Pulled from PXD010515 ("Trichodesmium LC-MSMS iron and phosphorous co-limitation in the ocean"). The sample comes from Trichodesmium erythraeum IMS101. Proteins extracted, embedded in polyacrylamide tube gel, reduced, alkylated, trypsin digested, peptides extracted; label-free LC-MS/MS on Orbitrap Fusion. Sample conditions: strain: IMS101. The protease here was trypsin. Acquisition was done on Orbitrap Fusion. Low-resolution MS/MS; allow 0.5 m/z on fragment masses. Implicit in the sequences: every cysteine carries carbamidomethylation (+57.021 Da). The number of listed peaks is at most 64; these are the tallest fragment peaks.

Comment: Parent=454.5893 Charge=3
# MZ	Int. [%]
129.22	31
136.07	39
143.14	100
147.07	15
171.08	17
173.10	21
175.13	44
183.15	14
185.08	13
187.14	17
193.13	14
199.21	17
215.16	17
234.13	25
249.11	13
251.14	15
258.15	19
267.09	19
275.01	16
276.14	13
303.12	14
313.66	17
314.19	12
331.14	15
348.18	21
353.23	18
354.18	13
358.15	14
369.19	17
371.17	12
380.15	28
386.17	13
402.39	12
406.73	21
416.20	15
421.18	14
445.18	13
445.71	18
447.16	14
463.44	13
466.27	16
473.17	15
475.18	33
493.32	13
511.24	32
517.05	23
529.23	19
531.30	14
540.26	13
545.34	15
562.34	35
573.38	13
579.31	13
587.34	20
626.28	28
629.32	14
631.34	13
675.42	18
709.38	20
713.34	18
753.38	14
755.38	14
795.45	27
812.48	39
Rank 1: GLLEHHLTINSK - confident
Modified residues: none; Molecular formula: C60H100N18O18; Calculated mass: 1360.7463 Da; Matched intensity: 28%; Source protein: PBS lyase HEAT-like repeat (Tery_5047, Q10UW9); Organism: Trichodesmium erythraeum; Precursor neutral mass: 1360.746 Da
Peak assignments: 143.14 a(2) | 147.07 y(1) | 171.08 b(2) | 234.13 y(2) | 331.14 y(3)-NH3 | 348.18 y(3) | 406.73 y(7)++ | 475.18 y(8)++ | 545.34 y(5)-NH3 | 562.34 y(5) | 675.42 y(6) | 812.48 y(7)